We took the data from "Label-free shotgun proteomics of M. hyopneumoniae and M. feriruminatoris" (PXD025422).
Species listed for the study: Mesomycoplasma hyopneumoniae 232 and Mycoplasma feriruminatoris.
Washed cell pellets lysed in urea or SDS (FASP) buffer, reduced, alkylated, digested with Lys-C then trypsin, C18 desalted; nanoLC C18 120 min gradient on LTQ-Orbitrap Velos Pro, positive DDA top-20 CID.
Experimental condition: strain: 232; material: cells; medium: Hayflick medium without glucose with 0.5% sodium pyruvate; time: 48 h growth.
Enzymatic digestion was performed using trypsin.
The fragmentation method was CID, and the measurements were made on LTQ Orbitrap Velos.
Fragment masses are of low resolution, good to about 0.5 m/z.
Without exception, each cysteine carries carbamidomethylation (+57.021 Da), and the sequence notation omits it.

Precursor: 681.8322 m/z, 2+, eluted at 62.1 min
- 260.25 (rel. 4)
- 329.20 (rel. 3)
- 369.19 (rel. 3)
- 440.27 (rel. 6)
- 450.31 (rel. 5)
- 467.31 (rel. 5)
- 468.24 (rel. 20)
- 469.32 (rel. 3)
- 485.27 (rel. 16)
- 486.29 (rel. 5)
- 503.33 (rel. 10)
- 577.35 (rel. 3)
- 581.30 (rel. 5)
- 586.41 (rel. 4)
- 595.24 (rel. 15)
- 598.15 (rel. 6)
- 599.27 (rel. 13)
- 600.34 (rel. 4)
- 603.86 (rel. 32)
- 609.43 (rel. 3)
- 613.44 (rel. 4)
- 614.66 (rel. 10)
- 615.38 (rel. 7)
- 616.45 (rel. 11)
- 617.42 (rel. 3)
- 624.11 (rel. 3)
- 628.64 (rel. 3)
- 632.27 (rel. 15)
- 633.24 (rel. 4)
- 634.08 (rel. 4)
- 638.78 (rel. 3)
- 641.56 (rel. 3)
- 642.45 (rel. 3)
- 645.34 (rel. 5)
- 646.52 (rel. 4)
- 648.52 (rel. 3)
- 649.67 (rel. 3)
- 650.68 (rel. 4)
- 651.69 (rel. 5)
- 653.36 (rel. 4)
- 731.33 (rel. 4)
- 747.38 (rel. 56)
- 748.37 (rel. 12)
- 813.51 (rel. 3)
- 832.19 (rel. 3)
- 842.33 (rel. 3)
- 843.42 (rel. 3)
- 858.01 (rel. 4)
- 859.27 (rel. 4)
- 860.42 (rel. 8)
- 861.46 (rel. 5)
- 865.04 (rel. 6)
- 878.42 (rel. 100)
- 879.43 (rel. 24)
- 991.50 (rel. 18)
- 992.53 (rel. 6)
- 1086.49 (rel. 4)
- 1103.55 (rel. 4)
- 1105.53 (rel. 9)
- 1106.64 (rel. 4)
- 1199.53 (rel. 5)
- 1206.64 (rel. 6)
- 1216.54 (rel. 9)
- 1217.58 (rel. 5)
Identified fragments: y2 (260.25) | y4 (503.33) | y5 (632.27) | y6 (747.38) | y7 (878.42) | y8 (991.50) | y9 (1105.53) | y10 (1206.64) | y10++ (603.86) | y11++ (653.36) | b5 (485.27) | b6 (616.45) | b7 (731.33) | b10 (1103.55) | b11 (1216.54) | y5-NH3 (615.38) | b5-H2O (467.31) | b5-NH3 (468.24) | b6-NH3 (599.27) | b8-H2O (842.33) | b10-NH3 (1086.49) | b11-NH3 (1199.53) | b5-NH3 M+1 (469.32) | b6-NH3 M+1 (600.34) | b6 M+1 (617.42) | y5 M+1 (633.24) | y6 M+1 (748.37) | y7 M+1 (879.43) | y8 M+1 (992.53) | y9 M+1 (1106.64) | b11 M+1 (1217.58)
Top hit: GVTNLMDENEIK
ID confidence: confident
Competing matches: none found
Elemental formula: C56H95N15O22S
Bond coverage: 10 of 11
From protein: Pentitol phosphotransferase enzyme II, B component (sgaB, Q600R7)
Species: Mesomycoplasma hyopneumoniae
Neutral mass: 1361.650 Da